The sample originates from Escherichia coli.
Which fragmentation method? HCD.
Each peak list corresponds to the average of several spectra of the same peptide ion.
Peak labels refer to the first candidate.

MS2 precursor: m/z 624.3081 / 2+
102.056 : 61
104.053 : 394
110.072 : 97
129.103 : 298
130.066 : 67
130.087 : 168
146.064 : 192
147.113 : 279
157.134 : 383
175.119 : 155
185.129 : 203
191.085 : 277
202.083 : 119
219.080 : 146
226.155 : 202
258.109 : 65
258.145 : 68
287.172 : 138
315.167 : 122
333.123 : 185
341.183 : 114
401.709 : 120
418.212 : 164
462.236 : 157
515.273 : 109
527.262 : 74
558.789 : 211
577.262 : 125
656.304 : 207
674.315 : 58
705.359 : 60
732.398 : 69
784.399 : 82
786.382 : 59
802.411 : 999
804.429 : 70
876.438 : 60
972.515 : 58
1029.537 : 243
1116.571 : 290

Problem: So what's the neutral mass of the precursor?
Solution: Applying (m/z − 1.00728) × 2 yields 1246.602 Da.

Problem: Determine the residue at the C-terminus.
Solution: Lysine, K.

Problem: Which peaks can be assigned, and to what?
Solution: 147.113 y1 +K | 462.236 y3 +WE | 577.262 y4 +D | 705.359 y5 +K | 802.411 y6 +P | 401.709 y6++ | 972.515 y8 +GL | 1029.537 y9 +G | 515.273 y9++ | 1116.571 y10 +S | 558.789 y10++ | 219.080 b2 +MS | 333.123 b4 +GG | 786.382 b8 | 129.103 y1-H2O | 130.087 y1-NH3 | 258.145 y2-H2O | 784.399 y6-H2O | 191.085 a2 | 202.083 int(SGG) | 226.155 int(PK) | 315.167 int(SGGL) | 341.183 int(PKD) | 527.262 int(PKDW) | 656.304 int(PKDWE) | 102.056 imm E | 104.053 imm M

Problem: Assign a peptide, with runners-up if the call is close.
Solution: {"MSGGLPKDWEK": "firm, 99%"}

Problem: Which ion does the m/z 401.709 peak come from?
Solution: That peak, m/z 401.709, is y6++: the last 6 residues (PKDWEK), charge 2+.